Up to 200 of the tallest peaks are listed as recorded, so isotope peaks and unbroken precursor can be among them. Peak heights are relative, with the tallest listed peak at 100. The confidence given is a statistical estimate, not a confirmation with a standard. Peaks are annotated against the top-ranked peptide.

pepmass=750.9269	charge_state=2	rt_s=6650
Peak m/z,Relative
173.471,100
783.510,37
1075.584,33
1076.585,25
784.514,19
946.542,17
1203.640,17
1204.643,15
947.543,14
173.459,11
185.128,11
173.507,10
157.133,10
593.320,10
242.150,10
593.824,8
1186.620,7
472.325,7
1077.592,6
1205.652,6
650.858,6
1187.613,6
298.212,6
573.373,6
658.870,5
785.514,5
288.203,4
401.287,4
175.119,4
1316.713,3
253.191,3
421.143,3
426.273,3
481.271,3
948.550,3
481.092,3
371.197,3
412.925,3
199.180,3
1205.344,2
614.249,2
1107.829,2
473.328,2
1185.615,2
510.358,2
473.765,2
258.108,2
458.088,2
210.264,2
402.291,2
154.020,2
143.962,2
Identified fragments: 175.119 -> y1 +R, 288.203 -> y2 +L, 401.287 -> y3 +L, 472.325 -> y4 +A, 573.373 -> y5 +T, 783.510 -> y7 +PL, 946.542 -> y8 +M[Dioxidation], 1075.584 -> y9 +E, 1203.640 -> y10 +Q, 1316.713 -> y11 +L, 658.870 -> y11(2+), 185.128 -> b2 +AL, 298.212 -> b3 +L, 426.273 -> b4 +Q, 1185.615 -> y10-H2O, 1186.620 -> y10-NH3, 593.320 -> y10-H2O(2+), 157.133 -> a2, 242.150 -> int LQ, 258.108 -> int QE, 402.291 -> y3+i, 473.328 -> y4+i, 593.824 -> y10-H2O(2+)+i, 784.514 -> y7+i, 785.514 -> y7+2i, 947.543 -> y8+i, 948.550 -> y8+2i, 1076.585 -> y9+i, 1077.592 -> y9+2i, 1204.643 -> y10+i, 1205.652 -> y10+2i
Sequences that fit:
#1 ALLQEM[Dioxidation]PLTALLR | good
Calculated monoisotopic mass: 1499.8381 Da
Mass error: +0.7 ppm
Backbone bonds with an ion: 10 of 12
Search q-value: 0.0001
Neutral mass: 1499.839 Da
Order taken from the database: A1-L2, P7-L8

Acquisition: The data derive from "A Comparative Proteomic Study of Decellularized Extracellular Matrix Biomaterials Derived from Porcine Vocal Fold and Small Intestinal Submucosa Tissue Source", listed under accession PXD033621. Sample: Sus scrofa. Digestion enzyme: trypsin. Instrument for these spectra: Orbitrap Fusion.